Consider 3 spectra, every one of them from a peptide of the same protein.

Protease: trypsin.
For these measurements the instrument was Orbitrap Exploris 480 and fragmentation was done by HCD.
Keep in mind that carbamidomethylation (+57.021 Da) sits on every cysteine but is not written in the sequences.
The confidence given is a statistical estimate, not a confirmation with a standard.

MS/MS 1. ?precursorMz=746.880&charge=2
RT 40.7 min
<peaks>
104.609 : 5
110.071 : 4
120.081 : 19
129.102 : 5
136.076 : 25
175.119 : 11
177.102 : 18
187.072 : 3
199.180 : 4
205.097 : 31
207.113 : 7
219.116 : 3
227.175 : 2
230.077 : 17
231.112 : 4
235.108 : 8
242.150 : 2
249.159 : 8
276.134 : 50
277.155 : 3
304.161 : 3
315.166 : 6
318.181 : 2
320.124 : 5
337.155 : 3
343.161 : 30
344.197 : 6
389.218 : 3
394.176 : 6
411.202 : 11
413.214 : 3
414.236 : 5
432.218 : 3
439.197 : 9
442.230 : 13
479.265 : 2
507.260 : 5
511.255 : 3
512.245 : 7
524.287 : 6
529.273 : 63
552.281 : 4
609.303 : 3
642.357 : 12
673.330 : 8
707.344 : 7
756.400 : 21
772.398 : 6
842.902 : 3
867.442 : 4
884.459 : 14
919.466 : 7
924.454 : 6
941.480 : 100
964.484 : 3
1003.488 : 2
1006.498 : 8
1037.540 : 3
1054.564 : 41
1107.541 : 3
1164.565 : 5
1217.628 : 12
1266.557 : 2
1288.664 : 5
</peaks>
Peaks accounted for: 175.119 y(1) +R, 304.161 y(2) +E, 432.218 y(3) +Q, 529.273 y(4) +P, 642.357 y(5) +L, 756.400 y(6) +N, 884.459 y(7) +Q, 941.480 y(8) +G, 1054.564 y(9) +L, 1217.628 y(10) +Y, 1288.664 y(11) +A, 205.097 b(2) +GF, 276.134 b(3) +A, 439.197 b(4) +Y, 552.281 b(5) +L, 609.303 b(6) +G, 964.484 b(9) +QNL, 512.245 y(4)-NH3, 924.454 y(8)-NH3, 1037.540 y(9)-NH3, 177.102 a(2), 411.202 a(4), 524.287 a(5), 207.113 internal AY-CO, 235.108 internal AY, 249.159 internal YL-CO, 277.155 internal YL, 413.214 internal LGQN, 120.081 immonium F, 136.076 immonium Y
Best hit: GFAYLGQNLPQER
Assignment confidence: 99%

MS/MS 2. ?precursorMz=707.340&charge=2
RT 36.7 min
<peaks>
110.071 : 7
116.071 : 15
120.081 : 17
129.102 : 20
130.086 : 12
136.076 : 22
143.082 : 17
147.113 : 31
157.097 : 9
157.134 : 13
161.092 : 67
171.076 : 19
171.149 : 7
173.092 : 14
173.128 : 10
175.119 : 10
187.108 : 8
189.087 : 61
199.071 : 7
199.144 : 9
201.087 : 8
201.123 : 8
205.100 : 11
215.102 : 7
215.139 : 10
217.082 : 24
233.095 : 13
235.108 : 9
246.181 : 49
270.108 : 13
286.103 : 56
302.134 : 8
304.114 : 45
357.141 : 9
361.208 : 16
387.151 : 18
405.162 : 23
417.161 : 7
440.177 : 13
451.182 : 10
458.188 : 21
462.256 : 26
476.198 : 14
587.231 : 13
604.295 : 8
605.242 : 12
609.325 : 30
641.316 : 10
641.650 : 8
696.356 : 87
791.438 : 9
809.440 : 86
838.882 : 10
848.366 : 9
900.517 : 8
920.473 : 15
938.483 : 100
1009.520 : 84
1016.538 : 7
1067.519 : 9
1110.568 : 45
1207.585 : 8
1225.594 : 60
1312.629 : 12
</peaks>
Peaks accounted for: 147.113 y(1) +K, 246.181 y(2) +V, 361.208 y(3) +D, 462.256 y(4) +T, 609.325 y(5) +F, 696.356 y(6) +S, 809.440 y(7) +L, 938.483 y(8) +E, 1009.520 y(9) +A, 1110.568 y(10) +T, 1225.594 y(11) +D, 1312.629 y(12) +S, 189.087 b(2) +TS, 304.114 b(3) +D, 405.162 b(4) +T, 476.198 b(5) +A, 605.242 b(6) +E, 129.102 y(1)-H2O, 130.086 y(1)-NH3, 791.438 y(7)-H2O, 920.473 y(8)-H2O, 1207.585 y(11)-H2O, 604.295 y(11)-H2O++, 171.076 b(2)-H2O, 286.103 b(3)-H2O, 387.151 b(4)-H2O, 458.188 b(5)-H2O, 587.231 b(6)-H2O, 161.092 a(2), 173.092 internal TA, 173.128 internal LS-CO, 187.108 internal DV-CO, 199.071 internal DT-H2O, 201.087 internal AE, 201.123 internal LS, 215.102 internal DV, 217.082 internal DT, 235.108 internal SF, 302.134 internal TAE, 417.161 internal DTAE, 451.182 internal SFTD, 120.081 immonium F
Best hit: TSDTAELSFTDVK
Assignment confidence: 99%

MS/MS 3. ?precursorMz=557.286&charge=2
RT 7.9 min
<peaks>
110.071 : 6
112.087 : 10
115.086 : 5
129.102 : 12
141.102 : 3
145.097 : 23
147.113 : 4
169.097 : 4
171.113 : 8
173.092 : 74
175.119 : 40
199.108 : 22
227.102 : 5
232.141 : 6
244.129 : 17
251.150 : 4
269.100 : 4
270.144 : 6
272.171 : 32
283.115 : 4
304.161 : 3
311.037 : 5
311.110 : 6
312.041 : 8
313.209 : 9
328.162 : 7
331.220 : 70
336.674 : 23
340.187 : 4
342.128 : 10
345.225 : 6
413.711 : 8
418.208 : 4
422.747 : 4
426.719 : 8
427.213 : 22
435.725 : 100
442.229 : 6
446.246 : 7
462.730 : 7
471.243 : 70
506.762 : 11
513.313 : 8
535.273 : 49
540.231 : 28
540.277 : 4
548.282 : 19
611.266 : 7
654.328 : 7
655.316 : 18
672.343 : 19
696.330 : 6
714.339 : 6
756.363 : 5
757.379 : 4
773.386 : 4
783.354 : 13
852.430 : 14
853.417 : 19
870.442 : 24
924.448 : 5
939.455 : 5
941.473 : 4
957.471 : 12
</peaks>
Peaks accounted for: 175.119 y(1) +R, 331.220 y(2) +R, 446.246 y(3) +D, 672.343 y(5) +PE, 336.674 y(5)++, 773.386 y(6) +T, 870.442 y(7) +P, 435.725 y(7)++, 941.473 y(8) +A, 471.243 y(8)++, 506.762 y(9)++ +A, 173.092 b(2) +TA, 244.129 b(3) +A, 442.229 b(5) +PT, 783.354 b(8) +PED, 939.455 b(9) +R, 313.209 y(2)-H2O, 654.328 y(5)-H2O, 655.316 y(5)-NH3, 328.162 y(5)-NH3++, 756.363 y(6)-NH3, 852.430 y(7)-H2O, 853.417 y(7)-NH3, 426.719 y(7)-H2O++, 427.213 y(7)-NH3++, 924.448 y(8)-NH3, 462.730 y(8)-NH3++, 145.097 a(2), 548.282 precursor-H2O++, 141.102 internal AP-CO, 169.097 internal AP, 171.113 internal PT-CO, 199.108 internal PT, 227.102 internal PE, 270.144 internal APT, 342.128 internal PED, 540.231 internal PTPED, 696.330 internal PTPEDR, 112.087 immonium R-NH3
Best hit: TAAPTPEDRR
Assignment confidence: 99%

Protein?
Acyl-CoA dehydrogenase (C0Q91_22195, A0A126Y7M0, Streptomyces albidoflavus).

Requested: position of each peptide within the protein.
TAAPTPEDRR (175-184), TSDTAELSFTDVK (212-224), GFAYLGQNLPQER (237-249).

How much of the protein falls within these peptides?
The covered part amounts to 36 of 385 residues (9%).